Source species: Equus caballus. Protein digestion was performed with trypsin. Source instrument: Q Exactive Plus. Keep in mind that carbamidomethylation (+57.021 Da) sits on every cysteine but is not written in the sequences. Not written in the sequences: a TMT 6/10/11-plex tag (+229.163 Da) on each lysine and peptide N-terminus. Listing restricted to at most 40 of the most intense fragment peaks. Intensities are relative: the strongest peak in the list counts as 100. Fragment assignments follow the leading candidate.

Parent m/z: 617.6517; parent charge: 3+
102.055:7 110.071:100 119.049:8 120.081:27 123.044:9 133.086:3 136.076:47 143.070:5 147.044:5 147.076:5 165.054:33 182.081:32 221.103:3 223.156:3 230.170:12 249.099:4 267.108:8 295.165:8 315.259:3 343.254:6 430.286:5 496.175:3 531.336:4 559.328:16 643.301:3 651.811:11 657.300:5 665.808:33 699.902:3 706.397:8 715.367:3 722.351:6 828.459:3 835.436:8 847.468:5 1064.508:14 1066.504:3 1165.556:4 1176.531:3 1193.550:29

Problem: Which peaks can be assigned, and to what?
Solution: 182.081 -> y1 +Y, 295.165 -> y2 +L, 343.254 -> b1 +I, 430.286 -> b2 +S, 559.328 -> b3 +E, 706.397 -> b4 +F, 835.436 -> b5 +E, 1064.508 -> b7 +ND, 1193.550 -> b8 +E, 665.808 -> b9(2+) +H, 722.351 -> b10(2+) +I, 1176.531 -> b8-NH3, 657.300 -> b9-NH3(2+), 315.259 -> a1, 531.336 -> a3, 1165.556 -> a8, 249.099 -> internal EH-H2O, 267.108 -> internal EH, 496.175 -> internal NDEH, 102.055 -> Imm-E, 110.071 -> Imm-H, 120.081 -> Imm-F, 136.076 -> Imm-Y, 230.170 -> cleaved tag

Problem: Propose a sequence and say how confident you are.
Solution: ISEFENDEHIILY [secure, 99%]

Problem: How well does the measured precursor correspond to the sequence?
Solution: The error is +1.7 ppm relative to the theoretical m/z of 617.6506.